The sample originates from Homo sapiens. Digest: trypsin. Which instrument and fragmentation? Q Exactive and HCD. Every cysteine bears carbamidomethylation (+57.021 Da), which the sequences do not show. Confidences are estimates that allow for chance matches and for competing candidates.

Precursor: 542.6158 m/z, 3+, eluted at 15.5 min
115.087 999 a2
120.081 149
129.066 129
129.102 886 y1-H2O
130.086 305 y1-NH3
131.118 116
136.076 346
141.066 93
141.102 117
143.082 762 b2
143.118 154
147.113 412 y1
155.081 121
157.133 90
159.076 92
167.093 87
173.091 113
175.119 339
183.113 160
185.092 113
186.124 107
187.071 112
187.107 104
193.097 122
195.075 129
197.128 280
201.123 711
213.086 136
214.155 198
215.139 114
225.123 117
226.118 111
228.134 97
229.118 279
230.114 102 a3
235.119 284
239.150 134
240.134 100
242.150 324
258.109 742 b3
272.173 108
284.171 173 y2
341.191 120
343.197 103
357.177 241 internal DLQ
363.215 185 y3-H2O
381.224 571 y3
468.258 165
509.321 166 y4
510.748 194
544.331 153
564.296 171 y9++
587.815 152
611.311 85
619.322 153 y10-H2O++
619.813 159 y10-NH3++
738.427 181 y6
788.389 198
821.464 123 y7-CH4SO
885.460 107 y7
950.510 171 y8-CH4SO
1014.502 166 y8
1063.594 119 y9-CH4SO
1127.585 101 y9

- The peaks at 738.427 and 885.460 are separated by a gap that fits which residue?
  Observed 147.033, residue mass 147.035, matched to methionine (M) with oxidation.

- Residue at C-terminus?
  Lysine [K].

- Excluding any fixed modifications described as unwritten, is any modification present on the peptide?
  Yes, as follows: oxidation on M8.

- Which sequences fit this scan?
  1. AADLQLEM[+15.9949]TQKPHK, very high

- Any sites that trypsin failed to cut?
  There are none.

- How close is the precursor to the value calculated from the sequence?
  The m/z should be 542.6154 in theory, so the error is +0.8 ppm.

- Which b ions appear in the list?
  b2 and b3.